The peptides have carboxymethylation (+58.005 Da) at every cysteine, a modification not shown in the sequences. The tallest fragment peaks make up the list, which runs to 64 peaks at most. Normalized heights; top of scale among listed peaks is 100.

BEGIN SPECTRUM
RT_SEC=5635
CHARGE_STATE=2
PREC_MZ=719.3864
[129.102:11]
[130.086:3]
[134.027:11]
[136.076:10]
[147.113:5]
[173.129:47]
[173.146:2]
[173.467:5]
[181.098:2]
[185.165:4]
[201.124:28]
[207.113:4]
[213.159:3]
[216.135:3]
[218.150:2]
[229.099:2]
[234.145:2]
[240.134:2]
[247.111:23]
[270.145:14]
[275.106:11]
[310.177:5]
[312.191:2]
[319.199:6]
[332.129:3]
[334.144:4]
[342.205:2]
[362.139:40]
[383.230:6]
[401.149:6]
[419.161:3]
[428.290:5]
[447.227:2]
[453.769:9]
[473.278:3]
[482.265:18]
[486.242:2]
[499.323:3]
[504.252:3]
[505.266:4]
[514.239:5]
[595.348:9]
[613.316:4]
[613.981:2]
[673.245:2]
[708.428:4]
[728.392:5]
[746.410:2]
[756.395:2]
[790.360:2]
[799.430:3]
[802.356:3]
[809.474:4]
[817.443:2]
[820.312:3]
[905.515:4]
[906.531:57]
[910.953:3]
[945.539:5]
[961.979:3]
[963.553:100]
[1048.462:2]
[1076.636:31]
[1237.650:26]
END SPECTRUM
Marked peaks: 147.113 is y1 | 218.150 is y2 | 319.199 is y3 | 482.265 is y4 | 595.348 is y5 | 708.428 is y6 | 809.474 is y7 | 906.531 is y8 | 453.769 is y8++ | 963.553 is y9 | 1076.636 is y10 | 1237.650 is y11 | 201.124 is b2 | 362.139 is b3 | 129.102 is y1-H2O | 130.086 is y1-NH3 | 945.539 is y9-H2O | 473.278 is y9-H2O++ | 173.129 is a2 | 334.144 is a3 | 247.111 is LC-CO internal | 275.106 is LC internal | 312.191 is PTL internal | 332.129 is CLG internal | 136.076 is immonium Y
Match: SLCLGPTLIYTAK
Conf.: almost certain, 99%
Modifications: only the fixed ones | Molecular formula: C65H108N14O20S | Precursor error: -0.2 ppm | Matched intensity: 76% | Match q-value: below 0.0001 | Species: Sus scrofa | Stretches of unproven order: S1-L2

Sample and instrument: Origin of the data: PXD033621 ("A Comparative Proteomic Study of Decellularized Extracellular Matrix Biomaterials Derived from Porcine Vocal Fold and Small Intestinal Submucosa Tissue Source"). Species: Sus scrofa. Recorded for this sample: material: vocal fold; treatment: native (not decellularized). The protease used was trypsin. The measurements were made on Orbitrap Fusion.